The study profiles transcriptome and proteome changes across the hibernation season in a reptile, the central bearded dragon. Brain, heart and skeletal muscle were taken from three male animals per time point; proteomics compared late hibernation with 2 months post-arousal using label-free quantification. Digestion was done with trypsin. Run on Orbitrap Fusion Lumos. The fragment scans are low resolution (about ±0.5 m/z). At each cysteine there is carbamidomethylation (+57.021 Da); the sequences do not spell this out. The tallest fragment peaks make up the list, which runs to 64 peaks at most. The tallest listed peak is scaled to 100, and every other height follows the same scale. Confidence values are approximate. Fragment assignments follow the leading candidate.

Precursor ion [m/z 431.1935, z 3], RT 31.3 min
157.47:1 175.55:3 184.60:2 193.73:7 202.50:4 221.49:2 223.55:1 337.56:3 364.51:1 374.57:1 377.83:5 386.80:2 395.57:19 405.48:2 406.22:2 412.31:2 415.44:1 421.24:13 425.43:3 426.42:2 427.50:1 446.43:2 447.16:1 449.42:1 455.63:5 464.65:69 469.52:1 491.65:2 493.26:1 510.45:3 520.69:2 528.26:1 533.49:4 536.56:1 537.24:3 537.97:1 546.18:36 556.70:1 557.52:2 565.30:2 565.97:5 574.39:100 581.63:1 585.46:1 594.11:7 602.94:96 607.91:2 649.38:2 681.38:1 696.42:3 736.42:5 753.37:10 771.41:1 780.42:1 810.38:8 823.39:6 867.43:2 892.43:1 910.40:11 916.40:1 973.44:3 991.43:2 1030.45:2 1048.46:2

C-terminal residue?
Arginine, R.

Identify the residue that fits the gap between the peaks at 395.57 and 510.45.
The observed gap, 114.88, agrees with the residue mass of aspartate (D), 115.03.

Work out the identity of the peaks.
- 175.55: y1+ +R
- 395.57: y3+ +YG
- 510.45: y4+ +D
- 753.37: y6+ +SR
- 464.65: y8++ +SS
- 546.18: y9++ +Y
- 574.39: y10++ +G
- 602.94: y11++ +G
- 202.50: b3+ +SGG
- 455.63: y8-H2O++
- 537.24: y9-H2O++
- 594.11: y11-H2O++

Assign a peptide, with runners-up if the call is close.
SGGYSSSRDYGR - very strong, 99%

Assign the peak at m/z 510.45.
What appears at m/z 510.45 is y4+, namely the last 4 residues (DYGR), charge 1+.

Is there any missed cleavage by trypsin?
1 altogether: after R8.

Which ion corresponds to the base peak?
Ion: y10++. m/z: 574.39. Corresponds to the last 10 residues (GYSSSRDYGR), charge 2+.

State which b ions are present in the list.
b3.